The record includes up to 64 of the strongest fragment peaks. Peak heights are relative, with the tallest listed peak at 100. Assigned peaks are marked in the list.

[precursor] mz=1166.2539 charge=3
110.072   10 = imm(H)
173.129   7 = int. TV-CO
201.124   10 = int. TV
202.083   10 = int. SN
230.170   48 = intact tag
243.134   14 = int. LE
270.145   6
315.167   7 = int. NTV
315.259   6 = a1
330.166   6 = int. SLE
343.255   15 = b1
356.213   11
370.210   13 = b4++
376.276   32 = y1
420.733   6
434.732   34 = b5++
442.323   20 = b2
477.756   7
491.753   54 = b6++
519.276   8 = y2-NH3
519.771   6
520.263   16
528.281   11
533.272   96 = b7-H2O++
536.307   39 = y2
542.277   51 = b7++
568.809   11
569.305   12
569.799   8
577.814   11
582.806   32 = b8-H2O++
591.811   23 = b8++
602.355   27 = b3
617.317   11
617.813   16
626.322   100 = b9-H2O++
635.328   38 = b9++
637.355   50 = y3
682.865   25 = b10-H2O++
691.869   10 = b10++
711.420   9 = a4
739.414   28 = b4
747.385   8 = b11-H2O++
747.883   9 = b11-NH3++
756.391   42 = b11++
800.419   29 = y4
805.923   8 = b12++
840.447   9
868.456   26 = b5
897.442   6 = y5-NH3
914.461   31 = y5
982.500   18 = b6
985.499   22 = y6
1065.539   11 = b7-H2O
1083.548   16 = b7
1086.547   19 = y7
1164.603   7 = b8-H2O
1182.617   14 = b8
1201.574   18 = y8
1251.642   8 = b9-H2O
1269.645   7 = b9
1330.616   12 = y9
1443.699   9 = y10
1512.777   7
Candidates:
1) [+229.1629]-LVC[+57.0215]HENTVSLEVSNLELEDTANYTC[+57.0215]K[+229.1629] [very high, 99%]
Elemental formula: C143[13C]8H244N36[15N]2O52S2
Share of listed intensity explained: 89%
Residues the ladder does not order: S13-E16

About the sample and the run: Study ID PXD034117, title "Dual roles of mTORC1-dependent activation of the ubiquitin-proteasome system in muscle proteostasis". Species of origin: Mus musculus. Experimental condition: material: skeletal muscle. Cleaved with trypsin. Note that the instrument was Q Exactive HF.